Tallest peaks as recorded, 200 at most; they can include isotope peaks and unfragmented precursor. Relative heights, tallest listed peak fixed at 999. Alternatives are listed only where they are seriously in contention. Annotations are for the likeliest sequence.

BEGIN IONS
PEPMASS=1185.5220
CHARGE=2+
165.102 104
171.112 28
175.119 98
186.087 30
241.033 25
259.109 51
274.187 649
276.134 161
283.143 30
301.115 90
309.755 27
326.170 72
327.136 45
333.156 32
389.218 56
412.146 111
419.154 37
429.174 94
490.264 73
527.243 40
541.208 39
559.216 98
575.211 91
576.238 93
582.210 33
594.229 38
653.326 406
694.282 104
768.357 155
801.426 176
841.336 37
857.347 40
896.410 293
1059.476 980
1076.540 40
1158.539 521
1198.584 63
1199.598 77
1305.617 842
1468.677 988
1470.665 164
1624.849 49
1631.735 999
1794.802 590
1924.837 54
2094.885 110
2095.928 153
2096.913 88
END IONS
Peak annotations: 175.12 is y1, 274.19 is y2, 389.22 is y3, 490.26 is y4, 653.33 is y5, 768.36 is y6, 896.41 is y7, 1059.48 is y8, 1158.54 is y9, 1305.62 is y10, 1468.68 is y11, 1631.74 is y12, 1794.80 is y13, 276.13 is b2, 333.16 is b3, 576.24 is b5, 259.11 is b2-17, 559.22 is b5-17, 186.09 is int(QG), 301.12 is int(GNE), 327.14 is int(YY), 429.17 is int(QGNE)
Possible identities:
1. FQGNEYYYFVYQDYTDVR (secure, 99%)
Observed mass: 2369.029 Da
Specificity: one end was not made by the enzyme
Order not fixed by the main ion series: F1-Q2, N4-E5

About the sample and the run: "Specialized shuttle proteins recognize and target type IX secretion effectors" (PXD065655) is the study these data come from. The sample derives from Flavobacterium johnsoniae. Sample details: strain: CJ1827 (streptomycin-resistant derivative of ATCC 17061); material: cell lysate; medium: Casitone Yeast Extract (CYE); extract: anti-GFP co-immunoprecipitation after DSSO cross-linking. enzyme=trypsin. Note that the instrument was Q Exactive Plus. Charge deconvolution was applied to those fragments whose charge was readable.